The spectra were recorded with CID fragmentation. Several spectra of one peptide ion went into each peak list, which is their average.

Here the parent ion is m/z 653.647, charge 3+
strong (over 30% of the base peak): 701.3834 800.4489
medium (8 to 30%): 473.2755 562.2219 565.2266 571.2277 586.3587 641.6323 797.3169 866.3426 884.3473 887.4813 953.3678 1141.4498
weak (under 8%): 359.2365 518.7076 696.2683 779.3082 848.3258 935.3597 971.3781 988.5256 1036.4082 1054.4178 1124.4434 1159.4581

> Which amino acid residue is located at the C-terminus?
R, that is, arginine.

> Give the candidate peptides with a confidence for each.
1) YTHYMTSSTSVDINLAR: 0.99

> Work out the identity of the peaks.
y6+ (701.3834), y7+ (800.4489), y5+ (586.3587), y8+ (887.4813), y4+ (473.2755), b8-H2O+ (953.3678), b7-H2O+ (866.3426), b4+ (565.2266), b10-H2O++ (571.2277), b10-H2O+ (1141.4498), b6+ (797.3169), b7+ (884.3473), b9-H2O+ (1054.4178), b8+ (971.3781), b6-H2O+ (779.3082), b5+ (696.2683), y9+ (988.5256), b10+ (1159.4581), y3+ (359.2365)